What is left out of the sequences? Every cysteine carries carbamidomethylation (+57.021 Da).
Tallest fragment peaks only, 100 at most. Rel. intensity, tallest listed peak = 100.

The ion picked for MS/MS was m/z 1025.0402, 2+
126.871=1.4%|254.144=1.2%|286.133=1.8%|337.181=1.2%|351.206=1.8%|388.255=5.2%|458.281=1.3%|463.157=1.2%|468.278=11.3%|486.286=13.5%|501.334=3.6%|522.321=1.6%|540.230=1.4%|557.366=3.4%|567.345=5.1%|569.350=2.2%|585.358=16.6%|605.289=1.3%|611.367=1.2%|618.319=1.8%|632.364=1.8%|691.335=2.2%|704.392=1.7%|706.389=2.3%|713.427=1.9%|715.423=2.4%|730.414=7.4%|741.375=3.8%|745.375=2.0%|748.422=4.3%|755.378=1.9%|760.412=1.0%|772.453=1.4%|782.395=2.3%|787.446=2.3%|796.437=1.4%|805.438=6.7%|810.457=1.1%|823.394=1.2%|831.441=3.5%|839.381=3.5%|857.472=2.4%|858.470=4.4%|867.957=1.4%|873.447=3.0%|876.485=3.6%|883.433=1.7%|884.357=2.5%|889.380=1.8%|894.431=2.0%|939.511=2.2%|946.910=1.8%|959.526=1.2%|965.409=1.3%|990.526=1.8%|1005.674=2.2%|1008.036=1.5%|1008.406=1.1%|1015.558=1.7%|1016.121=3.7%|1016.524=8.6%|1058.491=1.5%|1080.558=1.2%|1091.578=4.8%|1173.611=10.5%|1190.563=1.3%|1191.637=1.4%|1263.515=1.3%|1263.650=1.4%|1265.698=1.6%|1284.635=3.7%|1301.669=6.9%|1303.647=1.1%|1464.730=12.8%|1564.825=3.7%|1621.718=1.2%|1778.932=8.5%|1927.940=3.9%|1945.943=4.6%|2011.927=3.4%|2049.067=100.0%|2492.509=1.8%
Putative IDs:
1. TAVTIVYGANTDQDVLLQK [99%]
Modifications: none; Elemental formula: C90H149N23O31; Monoisotopic mass: 2048.0790 Da; Precursor mass error: -6.4 ppm; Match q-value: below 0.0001; Protein: NADH-cytochrome b5 reductase (PDIGIT_LOCUS14367, A0A9W4UTF8); Protein positions: 187-205; Precursor neutral mass: 2048.066 Da; Residues whose order the peaks leave open: T1-I5, D12-Q13, D14-V15, L17-K19
Peak identities: y3 at 388.255, b5-H2O at 468.278, b5 at 486.286, y4 at 501.334, a6 at 557.366, b6-H2O at 567.345, b6 at 585.358, y6 at 715.423, b7-H2O at 730.414, b7 at 748.422, y14++ at 782.395, b8-H2O at 787.446, b8 at 805.438, b9-H2O at 858.470, b9 at 876.485, b10 at 990.526, p-NH3++ at 1016.524, b11 at 1091.578, y10 at 1173.611, y12-NH3 at 1284.635, y12 at 1301.669, y13 at 1464.730

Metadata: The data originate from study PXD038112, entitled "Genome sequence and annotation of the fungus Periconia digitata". The sample is from Periconia digitata. Sample details: strain: Y3 (CNCM I-4278); material: mycelium. The digestion used trypsin. Data were collected on timsTOF Pro.